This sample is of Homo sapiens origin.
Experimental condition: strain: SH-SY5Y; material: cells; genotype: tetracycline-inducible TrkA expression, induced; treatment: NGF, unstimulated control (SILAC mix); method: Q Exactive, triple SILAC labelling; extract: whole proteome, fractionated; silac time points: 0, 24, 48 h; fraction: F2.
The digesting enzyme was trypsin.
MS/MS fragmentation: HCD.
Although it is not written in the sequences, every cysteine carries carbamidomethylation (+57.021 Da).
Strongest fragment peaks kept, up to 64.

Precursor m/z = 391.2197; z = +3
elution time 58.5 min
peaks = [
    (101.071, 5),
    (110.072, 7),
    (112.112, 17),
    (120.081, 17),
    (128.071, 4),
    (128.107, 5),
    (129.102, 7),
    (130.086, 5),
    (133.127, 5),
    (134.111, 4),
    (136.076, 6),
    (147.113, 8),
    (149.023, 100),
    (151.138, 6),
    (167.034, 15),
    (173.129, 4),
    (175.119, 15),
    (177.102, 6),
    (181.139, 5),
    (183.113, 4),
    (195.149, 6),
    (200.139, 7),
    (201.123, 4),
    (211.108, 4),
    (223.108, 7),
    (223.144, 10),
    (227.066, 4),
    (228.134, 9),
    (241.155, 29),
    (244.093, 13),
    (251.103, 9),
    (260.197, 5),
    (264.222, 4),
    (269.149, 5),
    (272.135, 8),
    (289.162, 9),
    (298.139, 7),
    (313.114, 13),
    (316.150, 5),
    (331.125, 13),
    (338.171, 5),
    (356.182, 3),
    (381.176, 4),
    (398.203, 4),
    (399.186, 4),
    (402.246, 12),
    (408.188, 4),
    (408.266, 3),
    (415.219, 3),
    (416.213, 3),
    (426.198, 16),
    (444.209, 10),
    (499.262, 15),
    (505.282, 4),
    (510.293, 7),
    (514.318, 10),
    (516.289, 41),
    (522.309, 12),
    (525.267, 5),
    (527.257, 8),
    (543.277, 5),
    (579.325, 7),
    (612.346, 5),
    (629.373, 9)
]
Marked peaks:
| m/z | ion |
|---|---|
| 175.119 | y1 +R |
| 289.162 | y2 +N |
| 402.246 | y3 +L |
| 516.289 | y4 +N |
| 629.373 | y5 +I |
| 244.093 | b2 +QD |
| 331.125 | b3 +S |
| 444.209 | b4 +L |
| 543.277 | b5 +V |
| 272.135 | y2-NH3 |
| 499.262 | y4-NH3 |
| 612.346 | y5-NH3 |
| 227.066 | b2-NH3 |
| 313.114 | b3-H2O |
| 426.198 | b4-H2O |
| 525.267 | b5-H2O |
| 101.071 | a1 |
| 416.213 | a4 |
| 298.139 | int DSL-H2O |
| 316.150 | int DSL |
| 415.219 | int DSLV |
Top candidate: QDSLVINLNR (very high)
Mods: none | Formula: C49H86N16O17 | Calculated mass: 1170.6357 Da | Error: +1.4 ppm | Share of listed intensity explained: 35% | Backbone bonds with an ion: 8 of 9 | Residues whose order the peaks leave open: Q1-D2